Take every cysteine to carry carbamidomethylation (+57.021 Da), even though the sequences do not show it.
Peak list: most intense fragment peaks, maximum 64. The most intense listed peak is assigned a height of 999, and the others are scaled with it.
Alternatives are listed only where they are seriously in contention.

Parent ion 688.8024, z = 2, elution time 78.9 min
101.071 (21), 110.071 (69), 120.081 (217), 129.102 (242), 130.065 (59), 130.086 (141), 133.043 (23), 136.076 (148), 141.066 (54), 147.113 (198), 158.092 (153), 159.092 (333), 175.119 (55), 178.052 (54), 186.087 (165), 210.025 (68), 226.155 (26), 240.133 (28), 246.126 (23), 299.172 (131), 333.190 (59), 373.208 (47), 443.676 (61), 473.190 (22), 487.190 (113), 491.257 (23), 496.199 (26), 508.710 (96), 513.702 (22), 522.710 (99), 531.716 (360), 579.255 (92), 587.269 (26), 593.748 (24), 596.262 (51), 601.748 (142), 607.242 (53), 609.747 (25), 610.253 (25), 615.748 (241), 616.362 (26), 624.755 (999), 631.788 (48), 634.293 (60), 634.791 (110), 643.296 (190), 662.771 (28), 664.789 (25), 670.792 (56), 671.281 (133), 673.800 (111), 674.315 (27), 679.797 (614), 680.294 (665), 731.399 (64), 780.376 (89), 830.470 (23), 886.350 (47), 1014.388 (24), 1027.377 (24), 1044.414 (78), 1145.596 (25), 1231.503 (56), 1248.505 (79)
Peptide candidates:
  NALFCLESAWK + a calcium ion in place of two protons (+37.947 Da) (site open): 90%
Protein match: Alpha-2-macroglobulin (A2M, P01023) | Position in protein: 1123-1133 | Precursor neutral mass: 1375.590 Da
Annotation: immonium F at 120.081; y1-18 at 129.102; y1-17 at 130.086; immonium C(cam) at 133.043; y1 at 147.113; a2 at 158.092; immonium W at 159.092; b2 at 186.087; b3 at 299.172; y2 at 333.190; y4 at 491.257; y9^2 at 596.262; y10^2 at 631.788; parent-18^2 at 679.797; parent-17^2 at 680.294; b7 at 886.350; b9-17 at 1027.377; b9 at 1044.414

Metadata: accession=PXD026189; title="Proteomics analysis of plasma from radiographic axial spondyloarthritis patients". The sample derives from Homo sapiens. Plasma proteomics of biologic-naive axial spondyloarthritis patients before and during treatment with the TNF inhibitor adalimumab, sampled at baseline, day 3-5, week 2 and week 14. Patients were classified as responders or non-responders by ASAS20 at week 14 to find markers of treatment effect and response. Experimental condition: material: depleted plasma; time: baseline; treatment: none (pre-treatment); clinical group: axial spondyloarthritis, responder. Proteolysis: trypsin. Analysis was carried out on Q Exactive HF.